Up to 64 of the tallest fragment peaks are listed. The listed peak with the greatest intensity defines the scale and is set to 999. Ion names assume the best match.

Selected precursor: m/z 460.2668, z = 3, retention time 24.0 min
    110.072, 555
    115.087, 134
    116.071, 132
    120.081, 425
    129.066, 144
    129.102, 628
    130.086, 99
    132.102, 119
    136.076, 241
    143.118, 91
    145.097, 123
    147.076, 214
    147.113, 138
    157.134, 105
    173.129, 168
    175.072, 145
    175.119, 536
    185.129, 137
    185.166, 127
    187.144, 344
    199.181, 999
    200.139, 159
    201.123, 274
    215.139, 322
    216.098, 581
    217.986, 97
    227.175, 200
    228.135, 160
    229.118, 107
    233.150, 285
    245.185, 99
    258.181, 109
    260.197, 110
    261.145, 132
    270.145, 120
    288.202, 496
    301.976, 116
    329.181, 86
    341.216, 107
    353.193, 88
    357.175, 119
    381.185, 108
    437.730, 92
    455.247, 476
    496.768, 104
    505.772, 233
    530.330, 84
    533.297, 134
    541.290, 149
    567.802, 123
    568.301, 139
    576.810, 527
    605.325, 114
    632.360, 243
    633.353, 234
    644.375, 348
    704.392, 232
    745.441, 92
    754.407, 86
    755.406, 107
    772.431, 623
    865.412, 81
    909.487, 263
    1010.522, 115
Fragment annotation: [(175.12, "y1 +R"), (288.20, "y2 +L"), (530.33, "y4 +LE"), (644.38, "y5 +N"), (772.43, "y6 +Q"), (909.49, "y7 +H"), (455.25, "y7(2+)"), (505.77, "y8(2+) +T"), (541.29, "y9(2+) +A"), (576.81, "y10(2+) +A"), (633.35, "y11(2+) +I"), (227.18, "b2 +II"), (755.41, "y6-NH3"), (496.77, "y8-H2O(2+)"), (567.80, "y10-H2O(2+)"), (568.30, "y10-NH3(2+)"), (199.18, "a2"), (157.13, "internal-IA-CO"), (185.13, "internal-IA"), (200.14, "internal-NL-CO"), (228.14, "internal-NL"), (357.18, "internal-NLE"), (381.19, "internal-AATH"), (110.07, "imm(H)")]
Peptide call: IIAATHQNLELR [99%]
Mods: none
Formula: C60H103N19O18
Calculated mass: 1377.7728 Da
Share of listed intensity explained: 50%
Backbone bonds with an ion: 10 of 11
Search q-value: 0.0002
Order not fixed by the main ion series: L9-E10

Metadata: Digestion protease: trypsin. The fragmentation method was HCD, and the measurements were made on Q Exactive.